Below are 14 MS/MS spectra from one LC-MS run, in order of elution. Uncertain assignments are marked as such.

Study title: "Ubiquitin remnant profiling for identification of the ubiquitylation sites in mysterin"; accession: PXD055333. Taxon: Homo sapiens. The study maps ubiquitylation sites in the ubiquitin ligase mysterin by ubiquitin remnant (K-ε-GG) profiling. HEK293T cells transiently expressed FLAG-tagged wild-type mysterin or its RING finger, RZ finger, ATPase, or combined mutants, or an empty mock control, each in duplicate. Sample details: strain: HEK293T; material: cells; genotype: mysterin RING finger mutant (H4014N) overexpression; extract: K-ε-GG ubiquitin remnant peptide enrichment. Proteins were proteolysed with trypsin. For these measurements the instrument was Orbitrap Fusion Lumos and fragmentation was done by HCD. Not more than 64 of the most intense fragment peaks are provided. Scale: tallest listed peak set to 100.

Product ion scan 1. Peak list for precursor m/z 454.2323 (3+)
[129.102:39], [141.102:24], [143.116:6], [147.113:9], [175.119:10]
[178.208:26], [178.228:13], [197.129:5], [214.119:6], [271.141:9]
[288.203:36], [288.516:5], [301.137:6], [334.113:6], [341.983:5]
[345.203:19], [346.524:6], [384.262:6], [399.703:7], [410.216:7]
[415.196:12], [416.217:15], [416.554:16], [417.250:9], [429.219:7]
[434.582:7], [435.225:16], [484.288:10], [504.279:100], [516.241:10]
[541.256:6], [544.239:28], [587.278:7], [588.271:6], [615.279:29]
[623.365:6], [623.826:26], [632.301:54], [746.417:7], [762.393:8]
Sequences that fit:
1) REEEAK(gg)SELR (99%)
Order not fixed by the main ion series: R1-E3
Matched peaks: 175.119 y(1), 288.203 y(2), 415.196 b(3), 417.250 y(3), 504.279 y(4), 516.241 a(4), 544.239 b(4), 587.278 a(5), 615.279 b(5), 746.417 y(5)

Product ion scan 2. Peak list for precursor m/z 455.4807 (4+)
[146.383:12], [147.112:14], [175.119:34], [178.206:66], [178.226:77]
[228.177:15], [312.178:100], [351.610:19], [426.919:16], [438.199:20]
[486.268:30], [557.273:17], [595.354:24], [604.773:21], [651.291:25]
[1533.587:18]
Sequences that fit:
1) LPK(gg)GTVSFHSHSDHR (90%)
Order not fixed by the main ion series: L1-T5, V6-F8, H9-S10, H11-D13
Matched peaks: 175.119 y(1), 312.178 y(2), 438.199 y(7)(2+), 604.773 y(10)(2+), 651.291 y(5)

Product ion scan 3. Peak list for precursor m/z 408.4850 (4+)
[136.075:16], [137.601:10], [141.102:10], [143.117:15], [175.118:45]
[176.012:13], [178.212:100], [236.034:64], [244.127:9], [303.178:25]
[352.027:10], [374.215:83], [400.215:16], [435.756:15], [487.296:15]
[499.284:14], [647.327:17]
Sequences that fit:
1) K(gg)FSGKHVVFIAQR (60%)
2) KFSGK(gg)HVVFIAQR (40%)
The peaks do not settle the modification site.
Matched peaks (top candidate): 175.118 y(1), 303.178 y(2), 374.215 y(3), 400.215 b(6)(2+), 487.296 y(4), 499.284 b(8)(2+)

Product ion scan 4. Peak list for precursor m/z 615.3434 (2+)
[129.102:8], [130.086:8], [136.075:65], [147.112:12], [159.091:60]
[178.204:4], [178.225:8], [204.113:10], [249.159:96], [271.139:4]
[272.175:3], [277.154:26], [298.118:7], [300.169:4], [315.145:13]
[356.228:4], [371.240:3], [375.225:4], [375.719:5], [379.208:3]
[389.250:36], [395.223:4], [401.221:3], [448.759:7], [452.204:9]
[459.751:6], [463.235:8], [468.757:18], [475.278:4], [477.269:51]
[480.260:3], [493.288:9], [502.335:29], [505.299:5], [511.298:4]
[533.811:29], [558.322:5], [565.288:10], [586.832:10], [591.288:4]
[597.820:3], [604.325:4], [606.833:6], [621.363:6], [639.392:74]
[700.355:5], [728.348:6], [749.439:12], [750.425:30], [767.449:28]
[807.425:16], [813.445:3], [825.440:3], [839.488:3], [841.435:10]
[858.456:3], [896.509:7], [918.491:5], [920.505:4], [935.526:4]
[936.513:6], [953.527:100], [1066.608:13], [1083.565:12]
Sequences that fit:
1) YLWQHLK(gg)K (99%)
Order not fixed by the main ion series: none
Matched peaks: 129.102 y(1)-18, 130.086 y(1)-17, 136.075 imm Y, 147.112 y(1), 159.091 imm W, 249.159 a(2), 272.175 internal-LW-28, 277.154 b(2), 300.169 internal-LW, 315.145 internal-WQ, 356.228 internal-LK(gg), 371.240 y(2)-18, 375.719 y(5)-17(2+), 379.208 internal-QHL, 389.250 y(2), 452.204 internal-WQH, 463.235 b(3), 468.757 y(6)-17(2+), 477.269 y(6)(2+), 493.288 internal-HLK(gg), 502.335 y(3), 533.811 y(7)(2+), 565.288 internal-LWQH, 591.288 b(4), 606.833 precursor-17(2+), 639.392 y(4), 700.355 a(5), 728.348 b(5), 750.425 y(5)-17, 767.449 y(5), 813.445 a(6), 841.435 b(6), 936.513 y(6)-17, 953.527 y(6), 1066.608 y(7), 1083.565 b(7)

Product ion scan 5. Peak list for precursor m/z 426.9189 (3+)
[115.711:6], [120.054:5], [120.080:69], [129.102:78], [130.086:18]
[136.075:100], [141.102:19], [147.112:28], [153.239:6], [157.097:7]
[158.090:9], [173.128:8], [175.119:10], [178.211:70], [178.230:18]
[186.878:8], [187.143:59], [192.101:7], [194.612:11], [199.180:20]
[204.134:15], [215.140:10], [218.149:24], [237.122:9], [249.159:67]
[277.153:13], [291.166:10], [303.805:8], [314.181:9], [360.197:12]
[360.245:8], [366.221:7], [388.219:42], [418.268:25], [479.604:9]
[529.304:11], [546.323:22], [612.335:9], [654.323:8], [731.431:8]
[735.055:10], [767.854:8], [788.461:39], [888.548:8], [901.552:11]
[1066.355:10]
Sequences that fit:
1) LYTLK(gg)QSLAK (99%)
Order not fixed by the main ion series: L1-Y2, S7-L8
Matched peaks: 129.102 y(1)-18, 130.086 y(1)-17, 136.075 imm Y, 147.112 y(1), 218.149 y(2), 249.159 a(2), 277.153 b(2), 360.197 b(3)-18, 418.268 y(4), 529.304 y(5)-17, 546.323 y(5), 788.461 y(6), 901.552 y(7)

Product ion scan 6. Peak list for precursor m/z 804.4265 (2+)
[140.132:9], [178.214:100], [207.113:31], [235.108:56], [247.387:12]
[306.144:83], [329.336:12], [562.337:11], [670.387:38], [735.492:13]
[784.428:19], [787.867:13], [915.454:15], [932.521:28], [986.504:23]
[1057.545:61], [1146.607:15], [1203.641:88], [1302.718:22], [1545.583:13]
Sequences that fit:
1) AYAVGDVEK(gg)MALVK (70%)
2) AYAVGDVEKMALVK(gg) (20%)
The peaks do not settle the modification site.
Matched peaks (top candidate): 207.113 a(2), 235.108 b(2), 306.144 b(3), 932.521 y(7), 1146.607 y(9), 1203.641 y(10), 1302.718 y(11)

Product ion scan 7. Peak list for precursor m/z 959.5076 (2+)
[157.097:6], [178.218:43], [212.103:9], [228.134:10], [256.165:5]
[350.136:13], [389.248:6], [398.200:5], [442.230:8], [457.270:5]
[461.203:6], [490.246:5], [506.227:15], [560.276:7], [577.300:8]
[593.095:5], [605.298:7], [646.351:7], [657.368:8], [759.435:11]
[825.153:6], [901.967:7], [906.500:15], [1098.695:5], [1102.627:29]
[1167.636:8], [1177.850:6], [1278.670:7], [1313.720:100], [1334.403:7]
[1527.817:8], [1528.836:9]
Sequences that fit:
1) GVAYDVPNPVFLEQK(gg)K (98%)
Order not fixed by the main ion series: G1-V2, P7-N8, P9-V10, E13-Q14, K15-K16
Matched peaks: 157.097 b(2), 212.103 internal-PN, 228.134 b(3), 350.136 internal-AYD, 389.248 y(2), 506.227 b(5), 577.300 a(6), 605.298 b(6), 646.351 y(4), 657.368 y(10)(2+), 759.435 y(5), 906.500 y(6), 1102.627 y(8), 1313.720 y(10), 1527.817 y(12)

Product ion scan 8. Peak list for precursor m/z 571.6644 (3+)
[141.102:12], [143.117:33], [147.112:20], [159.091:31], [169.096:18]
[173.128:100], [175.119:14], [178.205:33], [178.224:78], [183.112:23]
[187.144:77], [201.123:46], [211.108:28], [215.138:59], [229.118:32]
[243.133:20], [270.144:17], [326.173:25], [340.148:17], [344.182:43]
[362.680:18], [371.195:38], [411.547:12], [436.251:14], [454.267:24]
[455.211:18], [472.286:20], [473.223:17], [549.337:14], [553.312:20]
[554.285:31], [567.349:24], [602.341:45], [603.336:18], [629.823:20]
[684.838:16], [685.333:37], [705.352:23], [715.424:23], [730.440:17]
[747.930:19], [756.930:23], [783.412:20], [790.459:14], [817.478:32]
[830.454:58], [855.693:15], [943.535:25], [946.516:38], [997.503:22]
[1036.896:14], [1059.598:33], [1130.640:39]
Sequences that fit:
1) SIPATLALESK(gg)ELVK (75%)
2) SIPATLALESKELVK(gg) (20%)
The peaks do not settle the modification site.
Matched peaks (top candidate): 147.112 y(1), 173.128 a(2), 183.112 b(2)-18, 201.123 b(2), 270.144 internal-PAT, 454.267 internal-PATLA, 567.349 internal-PATLAL, 730.440 y(5), 747.930 y(13)-18(2+), 756.930 y(13)(2+), 817.478 y(6), 946.516 y(7), 1059.598 y(8), 1130.640 y(9)

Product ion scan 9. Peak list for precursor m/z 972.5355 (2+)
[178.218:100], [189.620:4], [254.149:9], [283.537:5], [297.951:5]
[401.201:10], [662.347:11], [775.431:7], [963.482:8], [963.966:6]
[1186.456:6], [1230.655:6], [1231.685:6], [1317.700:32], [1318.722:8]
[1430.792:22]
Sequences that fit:
1) GTIEILSDVQLIK(gg)TGDK (85%)
2) anything else (15%)
Order not fixed by the main ion series: G1-E4, D8-L11, K13-K17
Matched peaks: 254.149 b(3)-18, 401.201 b(4), 662.347 y(5), 775.431 y(6), 1230.655 y(10), 1317.700 y(11), 1430.792 y(12)

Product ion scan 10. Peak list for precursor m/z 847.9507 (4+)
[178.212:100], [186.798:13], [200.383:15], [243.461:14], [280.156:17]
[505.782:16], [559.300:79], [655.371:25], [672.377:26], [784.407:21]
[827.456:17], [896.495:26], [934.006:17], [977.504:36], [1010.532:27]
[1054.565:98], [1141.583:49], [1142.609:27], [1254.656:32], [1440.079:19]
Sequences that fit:
1) RGLNVDQLNMLGEK(gg)LLGPNASPDGLIPWTR (60%)
2) anything else (40%)
Matched peaks: 280.156 y(4)(2+), 505.782 b(9)(2+), 559.300 y(4), 672.377 y(5), 896.495 b(8), 1010.532 b(9), 1054.565 y(9), 1141.583 b(10), 1254.656 b(11)

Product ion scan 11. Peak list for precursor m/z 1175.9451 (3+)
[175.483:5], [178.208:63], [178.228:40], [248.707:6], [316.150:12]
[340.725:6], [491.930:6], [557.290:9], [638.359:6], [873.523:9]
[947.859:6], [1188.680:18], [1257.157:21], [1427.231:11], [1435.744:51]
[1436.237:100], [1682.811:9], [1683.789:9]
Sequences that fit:
1) SLDIQVPNFPADETK(gg)GFHQVPFAPIVFIER (60%)
2) anything else (40%)
Matched peaks: 316.150 b(3), 557.290 b(5), 638.359 b(6)-18, 873.523 y(7), 1188.680 y(10), 1427.231 y(24)-17(2+), 1435.744 y(24)(2+), 1436.237 y(24)(2+) iso1

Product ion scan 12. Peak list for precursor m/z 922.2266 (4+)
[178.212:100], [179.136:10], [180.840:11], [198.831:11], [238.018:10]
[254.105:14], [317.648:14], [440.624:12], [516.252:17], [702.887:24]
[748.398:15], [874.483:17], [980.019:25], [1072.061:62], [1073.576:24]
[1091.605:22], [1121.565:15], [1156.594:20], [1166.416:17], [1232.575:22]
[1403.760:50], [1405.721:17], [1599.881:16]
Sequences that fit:
1) DFC(cam)K(gg)IPLDELVVPSPDFPVPSPYLLSDKEVR (60%)
2) anything else (40%)
Matched peaks: 980.019 y(17)(2+), 1072.061 y(19)(2+), 1232.575 b(9), 1403.760 y(12), 1599.881 y(14)

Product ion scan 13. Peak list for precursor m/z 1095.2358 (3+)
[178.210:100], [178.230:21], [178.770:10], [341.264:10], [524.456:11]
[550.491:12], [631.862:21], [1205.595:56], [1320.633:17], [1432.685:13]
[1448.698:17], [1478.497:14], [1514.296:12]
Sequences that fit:
1) K(gg)LWHQLTLQVLDFVQDPC(cam)FAQGDGLIK (60%)
2) anything else (40%)
Matched peaks: 631.862 b(9)(2+), 1205.595 y(11), 1320.633 y(12), 1448.698 y(13)

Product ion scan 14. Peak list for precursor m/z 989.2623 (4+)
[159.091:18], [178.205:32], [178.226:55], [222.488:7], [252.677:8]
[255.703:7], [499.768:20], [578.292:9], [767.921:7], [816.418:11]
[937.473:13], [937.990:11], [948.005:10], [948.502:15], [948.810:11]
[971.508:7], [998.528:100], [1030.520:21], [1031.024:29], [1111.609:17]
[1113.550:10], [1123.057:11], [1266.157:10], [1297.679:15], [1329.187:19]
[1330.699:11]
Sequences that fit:
1) KNTPFLYDLVMTHALEWPSLTAQWLPDVTRPEGK (60%)
2) anything else (40%)
Matched peaks: 159.091 imm W, 499.768 y(9)(2+), 816.418 b(14)(2+), 937.473 b(16)(2+), 948.005 y(17)(2+), 948.502 y(17)(2+) iso1, 998.528 y(9), 1030.520 b(17)(2+), 1031.024 b(17)(2+) iso1, 1111.609 y(10), 1113.550 b(19)-18(2+), 1266.157 y(22)(2+), 1297.679 y(11), 1329.187 b(23)(2+)